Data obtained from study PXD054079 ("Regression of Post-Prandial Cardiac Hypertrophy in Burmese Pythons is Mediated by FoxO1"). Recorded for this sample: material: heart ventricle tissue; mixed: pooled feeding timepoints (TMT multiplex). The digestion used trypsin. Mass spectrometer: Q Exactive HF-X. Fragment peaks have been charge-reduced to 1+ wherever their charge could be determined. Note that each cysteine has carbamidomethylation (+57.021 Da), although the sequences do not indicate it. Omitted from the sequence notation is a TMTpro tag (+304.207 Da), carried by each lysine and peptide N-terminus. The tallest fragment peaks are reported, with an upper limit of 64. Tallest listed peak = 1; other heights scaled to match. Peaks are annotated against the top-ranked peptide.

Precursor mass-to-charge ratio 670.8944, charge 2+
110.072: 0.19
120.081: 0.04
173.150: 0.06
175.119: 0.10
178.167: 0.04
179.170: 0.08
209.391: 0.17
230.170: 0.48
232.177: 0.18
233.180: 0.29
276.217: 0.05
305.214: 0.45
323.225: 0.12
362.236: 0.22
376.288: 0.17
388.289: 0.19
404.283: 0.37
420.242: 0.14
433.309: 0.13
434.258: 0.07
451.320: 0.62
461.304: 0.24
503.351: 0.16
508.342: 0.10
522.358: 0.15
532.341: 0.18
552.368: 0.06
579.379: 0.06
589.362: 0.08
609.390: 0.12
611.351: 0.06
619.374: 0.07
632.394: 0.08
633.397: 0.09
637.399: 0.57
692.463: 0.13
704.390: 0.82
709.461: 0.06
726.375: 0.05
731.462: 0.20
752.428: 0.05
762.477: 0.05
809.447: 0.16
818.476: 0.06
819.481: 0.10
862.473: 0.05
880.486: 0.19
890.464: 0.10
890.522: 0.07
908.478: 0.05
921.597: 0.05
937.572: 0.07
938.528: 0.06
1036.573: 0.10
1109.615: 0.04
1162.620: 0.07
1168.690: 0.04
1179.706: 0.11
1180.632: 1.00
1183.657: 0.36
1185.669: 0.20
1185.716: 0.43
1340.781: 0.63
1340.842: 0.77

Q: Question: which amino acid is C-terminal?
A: Lysine, i.e. K.

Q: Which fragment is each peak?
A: 704.390 -> b5, 1340.781 -> precursor, 451.320 -> y1, 637.399 -> y2, 305.214 -> intact tag, 461.304 -> b2, 362.236 -> b1, 880.486 -> y5, 532.341 -> b3, 809.447 -> y4, 433.309 -> a2, 890.464 -> b6, 589.362 -> b4, 862.473 -> y5-H2O, 752.428 -> y3

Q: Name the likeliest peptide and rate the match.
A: GVAGDWK
P(correct): 0.99